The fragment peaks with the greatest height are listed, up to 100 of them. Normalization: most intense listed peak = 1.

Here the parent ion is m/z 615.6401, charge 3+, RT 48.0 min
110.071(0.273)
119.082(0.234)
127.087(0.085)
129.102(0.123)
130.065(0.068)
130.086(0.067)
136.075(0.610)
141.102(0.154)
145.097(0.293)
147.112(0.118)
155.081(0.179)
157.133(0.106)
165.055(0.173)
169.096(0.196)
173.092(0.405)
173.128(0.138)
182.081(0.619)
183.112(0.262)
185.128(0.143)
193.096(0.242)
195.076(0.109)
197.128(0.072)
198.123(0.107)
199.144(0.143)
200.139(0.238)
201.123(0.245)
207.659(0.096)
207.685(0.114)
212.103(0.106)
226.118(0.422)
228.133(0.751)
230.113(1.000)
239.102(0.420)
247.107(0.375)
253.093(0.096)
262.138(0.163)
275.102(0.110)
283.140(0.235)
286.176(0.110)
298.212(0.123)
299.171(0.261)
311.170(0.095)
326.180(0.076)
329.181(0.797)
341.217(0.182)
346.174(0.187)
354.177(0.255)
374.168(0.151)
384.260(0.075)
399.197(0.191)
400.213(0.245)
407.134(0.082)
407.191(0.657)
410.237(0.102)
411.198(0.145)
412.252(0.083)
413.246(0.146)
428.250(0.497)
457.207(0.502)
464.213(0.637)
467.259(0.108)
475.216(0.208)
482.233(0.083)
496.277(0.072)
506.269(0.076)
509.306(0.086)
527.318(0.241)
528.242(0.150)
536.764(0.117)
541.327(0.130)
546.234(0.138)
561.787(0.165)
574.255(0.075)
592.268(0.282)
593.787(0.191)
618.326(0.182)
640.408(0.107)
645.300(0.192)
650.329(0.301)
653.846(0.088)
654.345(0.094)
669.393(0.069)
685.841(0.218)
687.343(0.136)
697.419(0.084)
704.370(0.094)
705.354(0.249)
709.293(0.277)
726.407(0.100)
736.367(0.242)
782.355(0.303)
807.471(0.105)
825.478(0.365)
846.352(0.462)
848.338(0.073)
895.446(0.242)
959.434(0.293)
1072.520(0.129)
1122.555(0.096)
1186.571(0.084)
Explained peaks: 110.071 is imm. H, 129.102 is y1-H2O, 130.086 is y1-NH3, 136.075 is imm. Y, 147.112 is y1, 247.107 is a2, 262.138 is y2, 275.102 is b2, 286.176 is TAL internal, 299.171 is ALN internal, 341.217 is LNI internal, 346.174 is a3, 374.168 is b3, 399.197 is y3, 412.252 is ALNI internal, 457.207 is b4-H2O, 475.216 is b4, 482.233 is y4-CH4SO, 528.242 is b5-H2O, 536.764 is y8 2+, 546.234 is y4, 561.787 is y9-CH4SO 2+, 593.787 is y9 2+, 645.300 is y5-CH4SO, 653.846 is y11-CH4SO 2+, 654.345 is y11-CH4SO 2+ 13C, 685.841 is y11 2+, 704.370 is y12-CH4SO 2+, 709.293 is y5, 736.367 is y12 2+, 782.355 is y6-CH4SO, 846.352 is y6, 959.434 is y7, 1072.520 is y8, 1186.571 is y9
Likeliest peptide: (pyro)-QYVTALNIIHYM(ox)HDK (99%)
Modifications: cyclisation to pyroglutamate on the N-terminus and oxidation on M12; Elemental formula: C84H125N21O24S; Mass error: +3.1 ppm; Intensity explained: 33%; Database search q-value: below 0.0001; Measured neutral mass: 1843.898 Da

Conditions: Digestion was done with trypsin. The peptide ions were fragmented by HCD; the mass spectrometer was Q Exactive.